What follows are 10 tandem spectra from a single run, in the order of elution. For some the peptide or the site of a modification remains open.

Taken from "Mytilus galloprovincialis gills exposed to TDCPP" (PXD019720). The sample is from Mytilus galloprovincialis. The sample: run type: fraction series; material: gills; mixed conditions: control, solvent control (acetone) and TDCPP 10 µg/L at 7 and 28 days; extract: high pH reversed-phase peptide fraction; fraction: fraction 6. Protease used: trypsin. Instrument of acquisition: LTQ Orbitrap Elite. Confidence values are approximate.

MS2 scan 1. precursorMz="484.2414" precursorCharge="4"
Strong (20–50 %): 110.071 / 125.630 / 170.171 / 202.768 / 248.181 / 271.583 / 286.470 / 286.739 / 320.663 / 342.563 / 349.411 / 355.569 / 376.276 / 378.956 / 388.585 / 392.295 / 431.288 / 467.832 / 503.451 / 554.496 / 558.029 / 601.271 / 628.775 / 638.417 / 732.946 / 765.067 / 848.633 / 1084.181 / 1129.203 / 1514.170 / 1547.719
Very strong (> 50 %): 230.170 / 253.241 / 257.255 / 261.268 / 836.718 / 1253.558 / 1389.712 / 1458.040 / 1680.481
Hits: no reliable match

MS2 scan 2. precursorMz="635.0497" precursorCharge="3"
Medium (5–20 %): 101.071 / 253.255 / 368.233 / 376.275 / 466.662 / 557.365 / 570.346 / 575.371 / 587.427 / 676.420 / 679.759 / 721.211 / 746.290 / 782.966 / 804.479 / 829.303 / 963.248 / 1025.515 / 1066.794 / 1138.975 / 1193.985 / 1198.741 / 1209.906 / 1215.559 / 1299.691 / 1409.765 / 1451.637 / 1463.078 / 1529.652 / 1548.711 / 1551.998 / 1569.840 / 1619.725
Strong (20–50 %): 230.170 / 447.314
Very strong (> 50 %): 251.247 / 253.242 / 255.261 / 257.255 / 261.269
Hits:
1. [+229.1629]-K[+229.1629]QQQQQTQAK[+229.1629]: 90%
Formula: C73[13C]12H146N21[15N]3O24; Backbone bonds with an ion: 6 of 9; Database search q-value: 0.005
Ions assigned: 376.28 -> y1; 447.31 -> y2; 575.37 -> y3; 676.42 -> y4; 804.48 -> y5; 587.43 -> b1; 557.37 -> y3-H2O; 1299.69 -> y9-NH3; 101.07 -> immonium Q; 230.17 -> tag ion

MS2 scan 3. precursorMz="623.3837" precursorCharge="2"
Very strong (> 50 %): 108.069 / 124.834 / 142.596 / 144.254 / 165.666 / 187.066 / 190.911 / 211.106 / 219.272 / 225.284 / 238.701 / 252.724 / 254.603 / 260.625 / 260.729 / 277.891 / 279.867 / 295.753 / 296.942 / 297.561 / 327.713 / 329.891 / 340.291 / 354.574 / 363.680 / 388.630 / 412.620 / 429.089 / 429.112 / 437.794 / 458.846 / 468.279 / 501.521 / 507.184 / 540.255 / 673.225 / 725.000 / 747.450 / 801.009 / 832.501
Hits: unknown

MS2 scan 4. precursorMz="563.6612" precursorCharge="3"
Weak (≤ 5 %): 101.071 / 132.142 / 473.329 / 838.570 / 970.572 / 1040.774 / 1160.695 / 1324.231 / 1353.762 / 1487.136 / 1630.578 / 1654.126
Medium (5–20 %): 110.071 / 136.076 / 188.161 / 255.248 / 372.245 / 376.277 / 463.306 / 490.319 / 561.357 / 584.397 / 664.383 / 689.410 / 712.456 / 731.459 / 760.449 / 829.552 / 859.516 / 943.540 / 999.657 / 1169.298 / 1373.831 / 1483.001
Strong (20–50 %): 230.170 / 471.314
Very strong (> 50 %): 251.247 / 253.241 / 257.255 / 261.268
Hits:
1. [+229.1629]-AAVLQANQNSSK[+229.1629]: 90%
Formula: C66[13C]8H127N19[15N]2O23; Backbone bonds with an ion: 7 of 11; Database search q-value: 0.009
Ions assigned: 376.28 -> y1; 463.31 -> y2; 664.38 -> y4; 372.25 -> b2; 471.31 -> b3; 584.40 -> b4; 712.46 -> b5; 101.07 -> immonium Q; 230.17 -> tag ion
Another precursor seems to contribute: [+229.1629]-K[+229.1629]LEVAQANK[+229.1629] (3+), giving 490.32 -> y2; 561.36 -> y3; 689.41 -> y4; 760.45 -> y5; 829.55 -> b3; 859.52 -> y6; 999.66 -> b5

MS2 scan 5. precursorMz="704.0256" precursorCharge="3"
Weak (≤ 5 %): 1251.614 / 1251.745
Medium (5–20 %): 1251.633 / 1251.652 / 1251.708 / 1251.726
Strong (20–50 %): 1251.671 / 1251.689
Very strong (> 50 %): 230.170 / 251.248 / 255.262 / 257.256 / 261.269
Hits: no reliable match

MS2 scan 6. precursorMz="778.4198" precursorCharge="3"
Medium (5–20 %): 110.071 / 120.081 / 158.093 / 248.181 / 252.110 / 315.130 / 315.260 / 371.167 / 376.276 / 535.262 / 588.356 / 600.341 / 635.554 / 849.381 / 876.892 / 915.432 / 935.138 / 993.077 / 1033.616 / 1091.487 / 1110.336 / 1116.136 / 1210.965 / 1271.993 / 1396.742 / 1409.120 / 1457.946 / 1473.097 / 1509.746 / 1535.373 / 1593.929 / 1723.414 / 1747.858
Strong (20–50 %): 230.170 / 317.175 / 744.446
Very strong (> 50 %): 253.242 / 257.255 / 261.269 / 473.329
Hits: no peptide assigned

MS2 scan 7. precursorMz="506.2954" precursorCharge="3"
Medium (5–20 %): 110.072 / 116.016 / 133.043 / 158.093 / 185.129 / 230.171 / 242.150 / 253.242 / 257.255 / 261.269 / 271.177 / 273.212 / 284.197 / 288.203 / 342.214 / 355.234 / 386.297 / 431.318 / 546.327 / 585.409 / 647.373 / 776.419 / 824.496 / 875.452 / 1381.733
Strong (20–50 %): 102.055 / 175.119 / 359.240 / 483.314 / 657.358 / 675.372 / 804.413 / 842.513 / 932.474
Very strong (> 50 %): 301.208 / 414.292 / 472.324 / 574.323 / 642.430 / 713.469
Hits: no confident match

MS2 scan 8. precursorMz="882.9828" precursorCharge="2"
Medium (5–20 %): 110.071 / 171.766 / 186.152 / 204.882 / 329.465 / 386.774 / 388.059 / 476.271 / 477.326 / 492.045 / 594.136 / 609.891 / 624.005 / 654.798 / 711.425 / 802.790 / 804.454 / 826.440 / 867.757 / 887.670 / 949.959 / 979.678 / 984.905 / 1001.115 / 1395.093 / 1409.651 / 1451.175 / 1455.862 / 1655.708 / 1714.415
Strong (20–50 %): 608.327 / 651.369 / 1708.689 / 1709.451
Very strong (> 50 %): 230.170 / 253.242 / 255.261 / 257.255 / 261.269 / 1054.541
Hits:
1. [+229.1629]-TYNAFLDYATK[+229.1629]: 70%
Ions assigned: 477.33 -> y2; 711.43 -> y4; 608.33 -> b3; 826.44 -> b5; 1054.54 -> b7; 476.27 -> b2-H2O; 230.17 -> tag ion

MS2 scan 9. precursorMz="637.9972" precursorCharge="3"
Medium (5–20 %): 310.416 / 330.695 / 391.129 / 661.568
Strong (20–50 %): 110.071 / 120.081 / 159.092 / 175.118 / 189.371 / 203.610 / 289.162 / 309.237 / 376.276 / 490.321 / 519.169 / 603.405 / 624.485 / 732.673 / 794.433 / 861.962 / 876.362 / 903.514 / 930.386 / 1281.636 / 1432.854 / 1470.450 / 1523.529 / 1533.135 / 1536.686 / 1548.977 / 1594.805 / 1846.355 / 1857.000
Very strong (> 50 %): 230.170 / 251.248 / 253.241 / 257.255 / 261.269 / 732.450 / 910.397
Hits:
1. [+229.1629]-FLLENGVSSNFADNR: 95%
Formula: C81[13C]4H131N22[15N]O27; Backbone bonds with an ion: 7 of 14; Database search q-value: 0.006
Ions assigned: 175.12 -> y1; 289.16 -> y2; 910.40 -> y8; 490.32 -> b2; 603.41 -> b3; 732.45 -> b4; 903.51 -> b6; 120.08 -> immonium F; 230.17 -> tag ion

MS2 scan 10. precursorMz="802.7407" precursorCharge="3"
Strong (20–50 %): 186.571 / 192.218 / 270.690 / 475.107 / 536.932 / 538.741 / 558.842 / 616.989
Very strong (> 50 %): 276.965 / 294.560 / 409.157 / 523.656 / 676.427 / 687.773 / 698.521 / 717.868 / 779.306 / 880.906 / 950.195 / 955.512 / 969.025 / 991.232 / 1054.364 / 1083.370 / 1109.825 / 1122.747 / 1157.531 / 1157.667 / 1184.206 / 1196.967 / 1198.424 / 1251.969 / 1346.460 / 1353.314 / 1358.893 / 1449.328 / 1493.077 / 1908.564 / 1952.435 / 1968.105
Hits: unknown